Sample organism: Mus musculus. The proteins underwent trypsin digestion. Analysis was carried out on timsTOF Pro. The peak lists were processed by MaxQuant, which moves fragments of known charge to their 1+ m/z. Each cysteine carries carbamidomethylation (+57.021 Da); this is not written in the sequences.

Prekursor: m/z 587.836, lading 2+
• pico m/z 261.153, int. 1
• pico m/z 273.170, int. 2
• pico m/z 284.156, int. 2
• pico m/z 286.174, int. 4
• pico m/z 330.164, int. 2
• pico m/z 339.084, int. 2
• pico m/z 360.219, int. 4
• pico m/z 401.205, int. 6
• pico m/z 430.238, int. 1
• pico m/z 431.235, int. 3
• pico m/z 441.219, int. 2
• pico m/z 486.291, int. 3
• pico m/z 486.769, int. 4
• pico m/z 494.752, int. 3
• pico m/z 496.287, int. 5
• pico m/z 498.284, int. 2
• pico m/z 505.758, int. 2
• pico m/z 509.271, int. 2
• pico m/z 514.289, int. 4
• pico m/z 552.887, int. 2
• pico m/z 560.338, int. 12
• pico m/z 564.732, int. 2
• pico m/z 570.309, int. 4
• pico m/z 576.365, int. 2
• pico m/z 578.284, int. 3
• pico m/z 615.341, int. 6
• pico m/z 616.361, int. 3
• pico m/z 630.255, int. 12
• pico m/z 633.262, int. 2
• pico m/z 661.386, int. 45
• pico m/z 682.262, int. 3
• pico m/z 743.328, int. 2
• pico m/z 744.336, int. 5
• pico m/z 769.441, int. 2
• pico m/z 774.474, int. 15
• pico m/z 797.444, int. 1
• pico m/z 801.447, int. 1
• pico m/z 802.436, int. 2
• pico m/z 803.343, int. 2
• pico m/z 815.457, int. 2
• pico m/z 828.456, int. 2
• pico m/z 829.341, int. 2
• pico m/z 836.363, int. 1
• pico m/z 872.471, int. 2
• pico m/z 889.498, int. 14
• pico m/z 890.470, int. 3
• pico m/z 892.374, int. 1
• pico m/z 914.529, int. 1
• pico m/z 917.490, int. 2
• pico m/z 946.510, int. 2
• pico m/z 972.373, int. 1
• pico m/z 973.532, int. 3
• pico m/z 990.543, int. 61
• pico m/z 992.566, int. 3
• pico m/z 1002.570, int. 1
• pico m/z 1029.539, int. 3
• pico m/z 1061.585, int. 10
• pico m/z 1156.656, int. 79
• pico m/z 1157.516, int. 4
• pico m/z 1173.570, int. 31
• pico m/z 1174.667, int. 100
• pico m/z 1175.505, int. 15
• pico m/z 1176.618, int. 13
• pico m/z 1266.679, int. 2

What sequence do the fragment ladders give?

The uncharged mass of the precursor at m/z 587.836 (2+) is 1173.657 Da.

y ions in order from the C-terminus, measured from water plus a proton (19.018):
y2 261.153: +242.135 = a mass that would fit E + L/I, or K + N
y3 360.219: +99.066 = V
y 560.338: +200.119 = a mass that would fit L/I + S, or T + V
y 661.386: +101.048 = T
y 774.474: +113.088 = L/I
y 889.498: +115.024 = D
y 990.543: +101.045 = T
y 1061.585: +71.042 = A
What remains between the final y ion and the whole peptide (MH+)? 113.08 = L/I

b ions in order from the N-terminus, measured from a proton (1.007):
b 286.174: +285.167 = a mass that would fit V + W
b 401.205: +115.031 = D
b 514.289: +113.084 = L/I
b 615.341: +101.052 = T
b 815.457: +200.116 = a mass that would fit L/I + S, or T + V
b 914.529: +99.072 = V
The gap from the last b ion to the whole peptide (MH+, less water) is 242.13, which corresponds to a mass that would fit E + L/I, or K + N

Putting the steps together: LATDLT[200.116 Da]V[242.135 Da]. This is not a full sequence. Mass does not tell L from I, so L stands for either.

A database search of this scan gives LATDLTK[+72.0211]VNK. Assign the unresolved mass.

200.116 Da is K[+72.0211], whose residues add up to 200.116.
242.135 Da is NK, whose residues add up to 242.138.
The whole peptide comes to 1173.661 Da, against 1173.657 measured.

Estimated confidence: very likely
Fragment ions:
261.153,y2
360.219,y3
560.338,y4
661.386,y5
774.474,y6
889.498,y7
990.543,y8
1061.585,y9
286.174,b3
401.205,b4
514.289,b5
615.341,b6
815.457,b7
914.529,b8
872.471,y7-NH3
973.532,y8-NH3
486.769,y8-H2O(2+)
797.444,b7-H2O
486.291,a5
1174.667,precursor
330.164,int TDL